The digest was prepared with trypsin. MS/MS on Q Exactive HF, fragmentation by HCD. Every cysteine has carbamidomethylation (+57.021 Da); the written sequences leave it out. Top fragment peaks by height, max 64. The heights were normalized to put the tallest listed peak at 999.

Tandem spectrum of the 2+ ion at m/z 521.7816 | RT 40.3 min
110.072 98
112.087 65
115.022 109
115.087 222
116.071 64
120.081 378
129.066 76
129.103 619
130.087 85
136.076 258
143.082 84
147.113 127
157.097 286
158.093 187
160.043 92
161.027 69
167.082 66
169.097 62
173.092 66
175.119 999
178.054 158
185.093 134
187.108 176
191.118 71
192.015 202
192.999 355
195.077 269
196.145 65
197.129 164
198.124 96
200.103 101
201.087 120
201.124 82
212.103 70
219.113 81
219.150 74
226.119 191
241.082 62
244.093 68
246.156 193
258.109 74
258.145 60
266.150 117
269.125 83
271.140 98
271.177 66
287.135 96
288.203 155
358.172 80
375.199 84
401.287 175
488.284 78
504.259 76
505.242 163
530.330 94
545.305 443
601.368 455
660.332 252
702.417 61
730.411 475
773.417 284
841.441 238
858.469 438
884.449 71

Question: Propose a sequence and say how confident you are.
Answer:
1. SPQEAEILR (confidence 99%)

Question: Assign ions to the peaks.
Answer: 112.087: imm R-NH3 | 157.097: a2+ | 158.093: y1-NH3+ | 167.082: b2-H2O+ | 175.119: y1+ | 185.093: b2+ | 271.177: y2-NH3+ | 288.203: y2+ | 401.287: y3+ | 530.330: y4+ | 601.368: y5+ | 730.411: y6+ | 841.441: y7-NH3+ | 858.469: y7+

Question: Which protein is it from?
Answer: Dynein axonemal heavy chain 5 (Dnah5, Q8VHE6), residues 2414 to 2422.